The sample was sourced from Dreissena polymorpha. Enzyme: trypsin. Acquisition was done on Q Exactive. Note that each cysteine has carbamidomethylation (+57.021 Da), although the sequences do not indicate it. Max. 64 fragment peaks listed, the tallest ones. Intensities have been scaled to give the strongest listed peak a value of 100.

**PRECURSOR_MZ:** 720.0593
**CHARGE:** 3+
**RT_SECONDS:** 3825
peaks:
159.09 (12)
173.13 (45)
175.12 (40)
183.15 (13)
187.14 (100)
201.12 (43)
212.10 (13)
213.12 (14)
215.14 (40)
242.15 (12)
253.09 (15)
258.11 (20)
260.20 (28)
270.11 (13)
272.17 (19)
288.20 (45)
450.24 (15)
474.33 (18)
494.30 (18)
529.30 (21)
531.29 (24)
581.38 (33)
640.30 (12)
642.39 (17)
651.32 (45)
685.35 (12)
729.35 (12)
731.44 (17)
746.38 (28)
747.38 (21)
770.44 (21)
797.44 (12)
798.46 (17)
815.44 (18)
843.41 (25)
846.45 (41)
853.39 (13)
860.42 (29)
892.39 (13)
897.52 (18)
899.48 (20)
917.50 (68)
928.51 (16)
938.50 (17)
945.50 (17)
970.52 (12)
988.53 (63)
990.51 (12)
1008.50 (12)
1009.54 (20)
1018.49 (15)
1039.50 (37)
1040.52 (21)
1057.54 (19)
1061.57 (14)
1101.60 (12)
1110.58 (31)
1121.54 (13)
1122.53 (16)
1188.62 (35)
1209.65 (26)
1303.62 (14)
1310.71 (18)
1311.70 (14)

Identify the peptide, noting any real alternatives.
TLKGEIQEASLAADQETILK
Confidence: 99%

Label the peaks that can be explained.
187.14	y3^2
215.14	b2
258.11	internal AAD
260.20	y2
450.24	b8^2
474.33	y4
529.30	b5
642.39	b6
731.44	y6
770.44	b7
815.44	y15^2
846.45	y7
899.48	b8
917.50	y8
970.52	b9
988.53	y9
1040.52	b10-NH3
1057.54	b10
1101.60	y10
Probably co-isolated: KTVTAMDVVYALK (2+), giving y4 494.30, y8 938.50, y9 1009.54, y10 1110.58, y11 1209.65